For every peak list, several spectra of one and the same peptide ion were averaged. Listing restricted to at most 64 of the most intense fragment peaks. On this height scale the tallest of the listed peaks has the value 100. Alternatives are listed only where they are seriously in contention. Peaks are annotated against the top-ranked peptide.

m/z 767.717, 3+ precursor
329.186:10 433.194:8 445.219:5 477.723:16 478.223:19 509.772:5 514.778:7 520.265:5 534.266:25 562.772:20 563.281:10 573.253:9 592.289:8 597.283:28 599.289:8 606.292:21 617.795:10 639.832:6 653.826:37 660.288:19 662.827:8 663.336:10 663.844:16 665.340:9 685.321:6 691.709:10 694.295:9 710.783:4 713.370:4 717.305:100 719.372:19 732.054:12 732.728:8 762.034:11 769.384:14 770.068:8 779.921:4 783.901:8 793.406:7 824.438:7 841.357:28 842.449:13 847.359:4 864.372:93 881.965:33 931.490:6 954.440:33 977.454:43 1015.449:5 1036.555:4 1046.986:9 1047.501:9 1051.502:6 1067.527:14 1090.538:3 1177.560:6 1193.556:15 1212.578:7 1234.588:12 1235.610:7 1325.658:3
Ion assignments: {"y3": 329.186, "y5": 573.253, "y6": 660.288, "y7": 717.305, "y8": 864.372, "y9": 977.454, "y10": 1090.538, "y11": 1177.560, "y12": 1234.588, "y12++": 617.795, "b8": 841.357, "b9": 954.440, "b9++": 477.723, "b10": 1067.527, "b10++": 534.266, "b11++": 562.772, "b12++": 606.292, "b13++": 662.827, "b14++": 719.372, "y13-H2O++": 665.340, "b7-H2O": 694.295, "b12-H2O": 1193.556, "b12-H2O++": 597.283, "b13-H2O++": 653.826, "b15-H2O++": 783.901, "parent-NH3+++": 762.034, "b9++ isotope": 478.223, "b11++ isotope": 563.281, "b13++ isotope": 663.336, "y12 isotope": 1235.610}
Matches:
1. SHVDSSVELIGSLLFGSEDGPR (confidence 99%)
PTMs: none; Formula: C99H157N27O36; Calculated monoisotopic mass: 2300.1285 Da; Explained intensity: 72%; Bonds covered: 11 of 21; Residues the ladder does not order: S1-E8, E18-D19, G20-R22

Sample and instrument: Derived from Zea mays. MS2 fragmentation method: CID.